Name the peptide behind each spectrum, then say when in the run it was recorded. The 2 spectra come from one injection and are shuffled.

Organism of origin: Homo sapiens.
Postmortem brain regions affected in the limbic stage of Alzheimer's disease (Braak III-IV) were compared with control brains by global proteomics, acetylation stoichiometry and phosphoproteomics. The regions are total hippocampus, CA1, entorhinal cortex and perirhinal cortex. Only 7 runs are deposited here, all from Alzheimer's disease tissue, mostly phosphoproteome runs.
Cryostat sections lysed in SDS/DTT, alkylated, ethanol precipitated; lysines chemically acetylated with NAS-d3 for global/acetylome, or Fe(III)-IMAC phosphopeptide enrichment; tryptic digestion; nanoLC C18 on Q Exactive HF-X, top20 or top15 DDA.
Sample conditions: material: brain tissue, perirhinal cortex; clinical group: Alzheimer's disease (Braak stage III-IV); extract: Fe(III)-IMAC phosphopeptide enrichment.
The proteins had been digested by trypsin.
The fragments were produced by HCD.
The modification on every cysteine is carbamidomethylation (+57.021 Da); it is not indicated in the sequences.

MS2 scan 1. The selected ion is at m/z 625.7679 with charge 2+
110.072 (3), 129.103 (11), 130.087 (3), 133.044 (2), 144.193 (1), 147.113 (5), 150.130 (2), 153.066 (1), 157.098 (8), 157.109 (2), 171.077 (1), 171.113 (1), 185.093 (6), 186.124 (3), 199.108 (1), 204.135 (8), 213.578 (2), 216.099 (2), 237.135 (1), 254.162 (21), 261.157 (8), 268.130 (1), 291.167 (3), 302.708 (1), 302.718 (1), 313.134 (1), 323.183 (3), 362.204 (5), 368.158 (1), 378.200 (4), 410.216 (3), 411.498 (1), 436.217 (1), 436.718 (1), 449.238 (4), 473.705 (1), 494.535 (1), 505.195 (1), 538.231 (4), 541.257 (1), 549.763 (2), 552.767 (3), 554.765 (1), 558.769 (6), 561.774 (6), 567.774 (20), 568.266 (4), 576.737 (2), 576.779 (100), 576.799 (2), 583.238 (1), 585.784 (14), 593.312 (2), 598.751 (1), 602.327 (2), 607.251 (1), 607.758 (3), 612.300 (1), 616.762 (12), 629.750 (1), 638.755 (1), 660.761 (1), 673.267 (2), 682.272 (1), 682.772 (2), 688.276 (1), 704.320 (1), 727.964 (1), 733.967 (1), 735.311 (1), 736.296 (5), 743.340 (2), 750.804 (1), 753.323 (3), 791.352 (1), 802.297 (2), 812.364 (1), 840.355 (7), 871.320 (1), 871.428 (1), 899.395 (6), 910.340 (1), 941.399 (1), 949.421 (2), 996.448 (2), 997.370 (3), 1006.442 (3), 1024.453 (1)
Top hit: RPSS[Phospho]MYSTGGK (85%); else RPS[Phospho]SMYSTGGK (15%)
The fragments leave the site open.
Assigned peaks under the best match: 147.113 (y1); 204.135 (y2); 261.157 (y3); 362.204 (y4); 449.238 (y5); 612.300 (y6); 743.340 (y7); 910.340 (y8); 997.370 (y9); 254.162 (b2); 802.297 (b6); 129.103 (y1-H2O); 130.087 (y1-NH3); 186.124 (y2-H2O); 812.364 (y8-H3PO4); 899.395 (y9-H3PO4); 996.448 (y10-H3PO4); 237.135 (b2-NH3); 323.183 (b3-H2O); 410.216 (b4-H3PO4); 541.257 (b5-H3PO4); 704.320 (b6-H3PO4); 791.352 (b7-H3PO4); 871.320 (b7-H2O); 949.421 (b9-H3PO4); 1006.442 (b10-H3PO4); 576.779 (precursor-H3PO4 2+); 616.762 (precursor-H2O 2+); 157.098 (PS-CO internal); 185.093 (PS internal); 216.099 (TGG internal)
RT: 20.6 min

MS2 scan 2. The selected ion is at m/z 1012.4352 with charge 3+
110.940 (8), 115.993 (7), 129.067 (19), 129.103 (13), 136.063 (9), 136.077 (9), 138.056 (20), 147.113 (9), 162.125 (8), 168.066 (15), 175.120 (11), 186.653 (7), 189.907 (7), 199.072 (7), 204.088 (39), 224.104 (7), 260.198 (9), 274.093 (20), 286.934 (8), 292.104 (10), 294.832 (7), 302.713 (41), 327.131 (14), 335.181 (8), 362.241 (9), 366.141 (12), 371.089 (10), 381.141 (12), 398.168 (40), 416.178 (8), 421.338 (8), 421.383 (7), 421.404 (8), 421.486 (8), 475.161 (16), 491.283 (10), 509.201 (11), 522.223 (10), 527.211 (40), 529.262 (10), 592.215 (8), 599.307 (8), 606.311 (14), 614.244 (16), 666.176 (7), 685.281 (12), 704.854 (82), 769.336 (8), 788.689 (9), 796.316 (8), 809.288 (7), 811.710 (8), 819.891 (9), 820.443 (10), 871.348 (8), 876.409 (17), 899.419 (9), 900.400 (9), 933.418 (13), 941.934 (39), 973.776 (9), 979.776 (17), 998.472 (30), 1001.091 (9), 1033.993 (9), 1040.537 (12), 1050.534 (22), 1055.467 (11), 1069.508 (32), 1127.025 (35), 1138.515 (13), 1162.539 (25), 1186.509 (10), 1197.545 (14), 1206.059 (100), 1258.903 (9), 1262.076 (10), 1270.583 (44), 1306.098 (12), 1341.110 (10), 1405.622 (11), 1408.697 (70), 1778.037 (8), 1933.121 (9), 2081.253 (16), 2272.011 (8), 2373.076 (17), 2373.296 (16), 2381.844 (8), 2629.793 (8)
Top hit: GAES[Phospho]AESADAAIMNNDPNFTETIDESKK (99%)
Assigned peaks: 147.113 (y1); 362.241 (y3); 491.283 (y4); 606.311 (y5); 820.443 (y7); 1050.534 (y9); 599.307 (y10 2+); 1408.697 (y12); 704.854 (y12 2+); 876.409 (y15 2+); 941.934 (y16 2+); 998.472 (y17 2+); 1033.993 (y18 2+); 1069.508 (y19 2+); 1127.025 (y20 2+); 1162.539 (y21 2+); 1206.059 (y22 2+); 1270.583 (y23 2+); 1306.098 (y24 2+); 129.067 (b2); 129.103 (y1-H2O); 933.418 (y16-NH3 2+); 1197.545 (y22-NH3 2+); 1262.076 (y23-NH3 2+); 327.131 (b4-H3PO4); 398.168 (b5-H3PO4); 527.211 (b6-H3PO4); 614.244 (b7-H3PO4); 685.281 (b8-H3PO4); 871.348 (b10-H3PO4); 1055.467 (b12-H3PO4); 1186.509 (b13-H3PO4); 979.776 (precursor-H3PO4 3+); 475.161 (MNND internal)
RT: 99.2 min